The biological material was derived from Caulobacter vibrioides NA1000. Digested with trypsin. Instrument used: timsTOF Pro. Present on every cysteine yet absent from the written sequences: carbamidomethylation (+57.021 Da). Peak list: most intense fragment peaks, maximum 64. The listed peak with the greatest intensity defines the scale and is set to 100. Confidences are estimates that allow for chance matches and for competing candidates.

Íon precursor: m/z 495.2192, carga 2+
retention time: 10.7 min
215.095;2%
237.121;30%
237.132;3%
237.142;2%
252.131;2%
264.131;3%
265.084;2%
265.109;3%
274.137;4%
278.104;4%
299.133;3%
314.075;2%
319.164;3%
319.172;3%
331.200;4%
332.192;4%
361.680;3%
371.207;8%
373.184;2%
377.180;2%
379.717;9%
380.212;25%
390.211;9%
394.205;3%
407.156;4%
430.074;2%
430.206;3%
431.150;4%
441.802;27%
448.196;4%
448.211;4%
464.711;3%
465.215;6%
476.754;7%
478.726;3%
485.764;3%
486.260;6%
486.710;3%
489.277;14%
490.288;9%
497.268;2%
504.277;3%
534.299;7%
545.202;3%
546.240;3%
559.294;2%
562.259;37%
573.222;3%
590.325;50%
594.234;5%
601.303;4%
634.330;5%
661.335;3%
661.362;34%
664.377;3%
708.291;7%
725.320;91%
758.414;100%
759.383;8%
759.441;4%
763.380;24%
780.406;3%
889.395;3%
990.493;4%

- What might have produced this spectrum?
  TYYNESGR, probability 98%

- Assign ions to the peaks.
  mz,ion
237.121,a2
319.172,y3
407.156,int. YNE
430.206,y4-H2O
448.211,y4
486.710,prec-NH3++
562.259,y5
708.291,y6-NH3
725.320,y6
Probable co-eluting peptide: QTPATVNTR (2+), giving y3 390.211, y4 489.277, y5 590.325, y6 661.362, y7 758.414